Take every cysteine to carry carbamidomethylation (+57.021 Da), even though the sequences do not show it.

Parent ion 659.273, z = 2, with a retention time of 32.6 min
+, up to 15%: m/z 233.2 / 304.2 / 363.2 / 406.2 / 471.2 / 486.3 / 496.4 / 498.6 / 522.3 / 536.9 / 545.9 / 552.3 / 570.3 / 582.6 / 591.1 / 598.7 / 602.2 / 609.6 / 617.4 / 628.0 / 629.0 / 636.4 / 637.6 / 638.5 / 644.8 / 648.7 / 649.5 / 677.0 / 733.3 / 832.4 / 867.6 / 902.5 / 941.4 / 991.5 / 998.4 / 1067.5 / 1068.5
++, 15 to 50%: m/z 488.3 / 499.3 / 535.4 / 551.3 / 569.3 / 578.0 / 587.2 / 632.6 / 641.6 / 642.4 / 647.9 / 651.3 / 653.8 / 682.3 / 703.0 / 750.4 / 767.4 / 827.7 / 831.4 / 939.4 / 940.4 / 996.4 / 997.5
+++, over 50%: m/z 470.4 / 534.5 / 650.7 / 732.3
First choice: YSAGPCMGMTSR
Confidence in the match: 99%
PTMs: only the fixed ones
Calculated mass: 1316.5312 Da
Bond coverage: 7 of 11
Source protein: Protein AMBP (AMBP, P02760)
Species: Homo sapiens
Observed mass: 1316.531 Da
Annotation:
* 233.2 = b2-H2O
* 304.2 = b3-H2O
* 363.2 = y3
* 470.4 = y8++
* 534.5 = y10++
* 551.3 = y5
* 552.3 = y5 M+1
* 578.0 = y11++
* 636.4 = b6
* 650.7 = prec-H2O++
* 682.3 = y6
* 767.4 = b7
* 939.4 = y8
* 940.4 = y8 M+1
* 996.4 = y9
* 997.5 = y9 M+1
* 1067.5 = y10

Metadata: Species: Homo sapiens. Sample conditions: method: Orbitrap Fusion Lumos, trypsin digest, CID. The proteins were cleaved with trypsin. Fragment ions were generated by CID. Fragments were measured at unit resolution, so match them within 0.5 m/z.